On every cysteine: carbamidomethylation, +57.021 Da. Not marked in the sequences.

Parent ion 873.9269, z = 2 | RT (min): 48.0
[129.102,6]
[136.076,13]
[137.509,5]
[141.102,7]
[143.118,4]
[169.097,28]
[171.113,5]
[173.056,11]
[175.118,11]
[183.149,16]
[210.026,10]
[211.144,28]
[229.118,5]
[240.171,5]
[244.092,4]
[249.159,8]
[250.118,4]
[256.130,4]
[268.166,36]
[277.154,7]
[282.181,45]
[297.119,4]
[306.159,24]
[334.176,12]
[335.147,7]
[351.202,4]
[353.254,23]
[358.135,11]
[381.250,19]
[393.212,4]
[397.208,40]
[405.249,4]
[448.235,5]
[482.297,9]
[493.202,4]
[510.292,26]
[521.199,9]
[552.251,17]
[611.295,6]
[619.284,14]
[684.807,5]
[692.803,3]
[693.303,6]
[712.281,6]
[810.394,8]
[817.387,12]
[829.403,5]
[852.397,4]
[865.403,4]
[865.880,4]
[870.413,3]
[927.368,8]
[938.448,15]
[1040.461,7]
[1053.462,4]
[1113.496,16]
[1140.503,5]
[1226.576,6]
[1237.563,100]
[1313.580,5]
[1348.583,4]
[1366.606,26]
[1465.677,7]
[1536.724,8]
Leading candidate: LPAVEPSDQAQYLCR (almost certain)
Mods: only the fixed ones; Theoretical neutral mass: 1745.8407 Da; Mass error: -0.8 ppm; Intensity explained: 71%; Backbone bonds with an ion: 12 of 14; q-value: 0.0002; Protein match: Heparan sulfate proteoglycan 2 (HSPG2, A0ABI8AJX6); Protein's organism: Felis catus; Observed mass: 1745.839 Da
Peak labels: 136.076 is imm(Y), 141.102 is int PA-CO, 143.118 is int AV-CO, 169.097 is int PA, 171.113 is int AV, 175.118 is y(1), 183.149 is a(2), 211.144 is b(2), 229.118 is int VE, 244.092 is int DQ, 249.159 is int YL-CO, 268.166 is int PAV, 277.154 is int YL, 282.181 is b(3), 335.147 is y(2), 353.254 is a(4), 381.250 is b(4), 397.208 is int PAVE, 448.235 is y(3), 482.297 is a(5), 510.292 is b(5), 611.295 is y(4), 619.284 is y(10)(2+), 810.394 is y(6), 817.387 is y(14)(2+), 865.403 is prec-NH3(2+), 938.448 is y(7), 1140.503 is y(9), 1237.563 is y(10), 1348.583 is y(11)-H2O, 1366.606 is y(11), 1465.677 is y(12), 1536.724 is y(13)

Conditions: The sample analysed here came from Felis catus. The sample: strain: domestic short hair; material: kidney; health: AA amyloidosis with renal failure; setting: animal shelter. The digesting enzyme was trypsin. Mass spectrometer Q Exactive, fragmentation HCD.